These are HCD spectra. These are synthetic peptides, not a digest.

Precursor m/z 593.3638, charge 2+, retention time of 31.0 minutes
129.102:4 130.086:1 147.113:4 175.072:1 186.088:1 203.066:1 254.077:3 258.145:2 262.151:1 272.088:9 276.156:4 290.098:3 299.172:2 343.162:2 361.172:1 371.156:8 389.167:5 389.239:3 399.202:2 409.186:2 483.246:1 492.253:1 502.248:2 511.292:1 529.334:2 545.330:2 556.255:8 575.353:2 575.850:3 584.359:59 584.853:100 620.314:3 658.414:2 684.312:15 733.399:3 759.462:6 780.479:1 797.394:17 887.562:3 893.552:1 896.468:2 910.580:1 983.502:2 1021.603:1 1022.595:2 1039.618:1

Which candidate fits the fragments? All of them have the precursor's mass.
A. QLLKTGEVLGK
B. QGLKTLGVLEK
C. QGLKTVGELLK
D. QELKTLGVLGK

(B)

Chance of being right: 0.99
Ions assigned: y1-H2O = 129.102; y1-NH3 = 130.086; y1 = 147.113; b2 = 186.088; y2-H2O = 258.145; y2 = 276.156; b3 = 299.172; y3 = 389.239; b5-NH3 = 511.292; y10++ = 529.334; y5 = 545.330; parent-H2O++ = 584.359; parent-NH3++ = 584.853; y6 = 658.414; y7 = 759.462; y8 = 887.562; b9-NH3 = 893.552; b9 = 910.580; b10-H2O = 1021.603; b10-NH3 = 1022.595; b10 = 1039.618